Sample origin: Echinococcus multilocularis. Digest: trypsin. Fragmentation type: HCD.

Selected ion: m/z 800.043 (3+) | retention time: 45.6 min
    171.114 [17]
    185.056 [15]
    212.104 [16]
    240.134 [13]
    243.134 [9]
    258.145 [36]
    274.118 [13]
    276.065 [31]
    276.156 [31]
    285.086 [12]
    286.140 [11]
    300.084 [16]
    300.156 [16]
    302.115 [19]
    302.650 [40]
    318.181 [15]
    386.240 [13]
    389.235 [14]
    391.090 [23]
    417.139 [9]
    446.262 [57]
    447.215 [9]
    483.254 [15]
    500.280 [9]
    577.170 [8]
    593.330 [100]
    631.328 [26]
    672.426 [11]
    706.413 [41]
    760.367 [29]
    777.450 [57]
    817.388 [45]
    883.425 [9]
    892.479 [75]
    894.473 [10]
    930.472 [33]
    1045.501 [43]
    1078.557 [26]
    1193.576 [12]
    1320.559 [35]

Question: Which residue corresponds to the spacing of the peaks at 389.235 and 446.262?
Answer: Measured gap 57.027 versus residue mass 57.021: a match to glycine (G).

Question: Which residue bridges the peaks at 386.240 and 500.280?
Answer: The observed gap, 114.040, agrees with the residue mass of asparagine (N), 114.043.

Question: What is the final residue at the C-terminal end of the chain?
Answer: It is lysine (K).

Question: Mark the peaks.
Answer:
y(5)	593.330
y(8)	892.479
y(7)	777.450
y(4)	446.262
b(8)	817.388
b(10)	1045.501
y(6)	706.413
y(2)-18	258.145
b(12)	1320.559
b(9)	930.472
int. DC(cam)	276.065
y(2)	276.156
b(7)	760.367
b(6)	631.328
y(9)	1078.557
int. DC(cam)D	391.090
int. DW	302.115
int. GL	171.114
int. EGL	300.156
int. IFG	318.181
b(5)-17	483.254
y(3)	389.235
int. DW-28	274.118
b(4)	386.240
y(10)	1193.576
int. GLD	286.140
b(5)	500.280
int. LE	243.134
int. DWD	417.139
int. DC(cam)DW	577.170

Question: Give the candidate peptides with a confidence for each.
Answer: {"KGSINMEGLDC(cam)DWDAIFGLEK": 0.99}

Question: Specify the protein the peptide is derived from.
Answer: phosphoenolpyruvate carboxykinase (GTP) (I3NX80), residues 584 to 604 (other genes whose proteins hold it: 1).

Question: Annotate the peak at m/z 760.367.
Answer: Peak at m/z 760.367, assigned b(7): the first 7 residues (KGSINME), charge 1+.

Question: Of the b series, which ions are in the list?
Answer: b4, b5, b6, b7, b8, b9, b10 and b12.